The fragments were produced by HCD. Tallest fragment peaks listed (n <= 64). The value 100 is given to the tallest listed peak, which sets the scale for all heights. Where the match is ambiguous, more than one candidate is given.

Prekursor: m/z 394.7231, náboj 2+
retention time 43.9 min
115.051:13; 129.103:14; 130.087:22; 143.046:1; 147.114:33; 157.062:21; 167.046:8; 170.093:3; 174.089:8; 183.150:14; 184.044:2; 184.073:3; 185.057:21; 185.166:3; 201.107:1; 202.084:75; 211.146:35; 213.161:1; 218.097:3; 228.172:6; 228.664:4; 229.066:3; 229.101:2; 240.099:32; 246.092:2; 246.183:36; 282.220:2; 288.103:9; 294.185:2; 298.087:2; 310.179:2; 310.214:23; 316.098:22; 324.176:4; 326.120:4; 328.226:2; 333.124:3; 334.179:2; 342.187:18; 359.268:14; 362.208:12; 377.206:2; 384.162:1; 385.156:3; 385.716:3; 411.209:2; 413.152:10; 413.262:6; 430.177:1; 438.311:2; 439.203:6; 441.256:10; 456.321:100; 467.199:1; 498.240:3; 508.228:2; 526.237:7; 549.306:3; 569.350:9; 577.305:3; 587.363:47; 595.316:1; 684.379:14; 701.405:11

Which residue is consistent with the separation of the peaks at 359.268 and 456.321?
Peak-to-peak difference 97.053; matches proline (P), residue mass 97.053.

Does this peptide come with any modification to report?
No, none.

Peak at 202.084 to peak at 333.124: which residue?
The difference is 131.040, which corresponds to methionine (M), residue mass 131.040.

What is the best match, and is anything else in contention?
SNMPLVK
P(correct): 99%

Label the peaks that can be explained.
129.10 (y1-H2O) | 130.09 (y1-NH3) | 147.11 (y1) | 174.09 (a2) | 183.15 (PL-CO internal) | 184.07 (b2-H2O) | 185.06 (b2-NH3) | 185.17 (LV-CO internal) | 201.11 (MP-CO internal) | 202.08 (b2) | 211.15 (PL internal) | 213.16 (LV internal) | 218.10 (NM-CO internal) | 228.17 (y2-H2O) | 228.66 (y4(2+)) | 229.10 (MP internal) | 246.09 (NM internal) | 246.18 (y2) | 294.19 (y5(2+)) | 310.21 (PLV internal) | 316.10 (b3-NH3) | 333.12 (b3) | 342.19 (MPL internal) | 359.27 (y3) | 385.72 (prec-H2O(2+)) | 413.15 (b4-NH3) | 430.18 (b4) | 438.31 (y4-H2O) | 441.26 (MPLV internal) | 456.32 (y4) | 526.24 (b5-NH3) | 587.36 (y5) | 684.38 (y6-NH3) | 701.41 (y6)

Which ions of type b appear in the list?
b2, b3 and b4.

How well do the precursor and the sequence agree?
Error in ppm: +6.9 (calculated m/z 394.7204).

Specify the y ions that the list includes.
y1, y2, y3, y4, y5 and y6.